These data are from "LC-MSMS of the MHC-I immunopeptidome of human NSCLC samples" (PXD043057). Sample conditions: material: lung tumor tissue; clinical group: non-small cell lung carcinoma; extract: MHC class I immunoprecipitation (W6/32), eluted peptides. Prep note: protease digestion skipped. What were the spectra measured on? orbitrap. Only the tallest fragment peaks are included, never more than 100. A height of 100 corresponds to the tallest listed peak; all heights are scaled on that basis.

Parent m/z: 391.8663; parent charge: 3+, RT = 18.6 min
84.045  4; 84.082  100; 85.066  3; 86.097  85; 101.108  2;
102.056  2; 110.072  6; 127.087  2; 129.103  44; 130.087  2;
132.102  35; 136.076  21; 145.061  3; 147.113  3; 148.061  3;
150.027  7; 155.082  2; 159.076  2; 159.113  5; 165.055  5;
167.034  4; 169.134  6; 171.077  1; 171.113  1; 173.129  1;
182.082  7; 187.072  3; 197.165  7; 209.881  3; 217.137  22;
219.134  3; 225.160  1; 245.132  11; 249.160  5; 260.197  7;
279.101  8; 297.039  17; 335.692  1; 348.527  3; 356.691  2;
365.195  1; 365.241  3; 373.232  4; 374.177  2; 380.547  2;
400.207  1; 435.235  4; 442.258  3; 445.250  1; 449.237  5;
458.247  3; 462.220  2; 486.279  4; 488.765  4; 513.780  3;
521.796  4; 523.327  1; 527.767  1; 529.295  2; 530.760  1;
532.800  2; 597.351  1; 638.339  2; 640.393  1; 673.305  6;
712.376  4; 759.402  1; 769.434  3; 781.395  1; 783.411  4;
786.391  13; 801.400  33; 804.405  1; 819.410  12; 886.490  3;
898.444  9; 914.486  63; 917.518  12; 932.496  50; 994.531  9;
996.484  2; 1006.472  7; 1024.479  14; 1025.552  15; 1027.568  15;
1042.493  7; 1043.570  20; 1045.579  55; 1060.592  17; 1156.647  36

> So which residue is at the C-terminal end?
Leucine or isoleucine, L/I.

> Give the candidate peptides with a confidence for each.
TPRGGKDADGSL, almost certain

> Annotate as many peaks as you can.
m/z 132.102: y1
m/z 219.134: y2
m/z 462.220: y5
m/z 597.351: b6
m/z 712.376: b7
m/z 356.691: b7²⁺
m/z 783.411: b8
m/z 898.444: b9
m/z 1042.493: b11
m/z 527.767: y11-H2O²⁺
m/z 1024.479: b11-H2O
m/z 171.113: a2
m/z 84.082: K-NH3 immonium
m/z 86.097: L/I immonium
m/z 101.108: K immonium

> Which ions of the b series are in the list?
b6, b7, b8, b9 and b11.

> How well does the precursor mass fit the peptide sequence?
Calculation gives m/z 391.8668, hence an error of -1.3 ppm.